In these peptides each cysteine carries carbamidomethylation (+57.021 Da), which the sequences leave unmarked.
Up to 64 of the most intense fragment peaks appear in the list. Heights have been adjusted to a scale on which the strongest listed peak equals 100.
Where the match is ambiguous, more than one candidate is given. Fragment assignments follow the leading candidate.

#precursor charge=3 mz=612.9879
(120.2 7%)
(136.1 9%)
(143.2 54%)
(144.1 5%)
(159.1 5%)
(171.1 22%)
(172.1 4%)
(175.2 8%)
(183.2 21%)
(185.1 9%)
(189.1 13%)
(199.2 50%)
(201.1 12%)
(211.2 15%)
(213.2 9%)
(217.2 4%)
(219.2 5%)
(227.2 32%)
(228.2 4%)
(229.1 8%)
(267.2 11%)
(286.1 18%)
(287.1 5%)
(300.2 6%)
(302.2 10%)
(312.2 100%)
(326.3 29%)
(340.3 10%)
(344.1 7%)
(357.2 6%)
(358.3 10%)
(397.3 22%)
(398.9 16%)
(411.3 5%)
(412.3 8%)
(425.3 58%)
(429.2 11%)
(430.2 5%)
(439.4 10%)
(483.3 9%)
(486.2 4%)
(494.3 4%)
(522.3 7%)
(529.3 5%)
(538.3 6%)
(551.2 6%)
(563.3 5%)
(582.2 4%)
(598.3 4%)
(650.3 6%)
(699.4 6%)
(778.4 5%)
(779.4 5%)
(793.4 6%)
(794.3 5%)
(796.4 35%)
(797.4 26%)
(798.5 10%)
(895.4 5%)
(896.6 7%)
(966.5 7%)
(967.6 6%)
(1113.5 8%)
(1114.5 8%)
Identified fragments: 120.2 is immonium F; 143.2 is a2; 171.1 is b2; 201.1 is y2-NH3; 286.1 is b3; 398.9 is y8^2; 412.3 is y4; 439.4 is y9-H2O^2; 483.3 is y5; 598.3 is y6; 699.4 is y7; 778.4 is y8-H2O; 779.4 is y8-NH3; 796.4 is y8; 895.4 is y9; 966.5 is y10; 1113.5 is y11
Possible peptides: {"GLDLDPIFAVPTDAHGAK": "very strong"}
Modifications: none; Chemical formula: C83H129N21O26; Precursor mass error: +0.1 ppm; Backbone bonds with an ion: 10 of 17; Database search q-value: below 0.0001; Protein match: Ferredoxin-dependent glutamate synthase 1 (MSMEG_3225, A0QXA1); Location: 1209-1226; Protein's organism: Mycolicibacterium smegmatis; Precursor neutral mass: 1835.942 Da

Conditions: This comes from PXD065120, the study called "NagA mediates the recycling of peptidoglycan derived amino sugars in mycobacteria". Taxonomy: Mycolicibacterium smegmatis. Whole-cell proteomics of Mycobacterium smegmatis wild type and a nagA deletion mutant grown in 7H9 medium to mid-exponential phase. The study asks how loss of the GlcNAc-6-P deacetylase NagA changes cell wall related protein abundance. Sample details: material: whole cells; medium: Middlebrook 7H9; time: mid-exponential phase (OD600 0.8); genotype: wild type. The protease here was trypsin. Instrument | Orbitrap Fusion. MS2 resolution: low (0.5 m/z tolerance).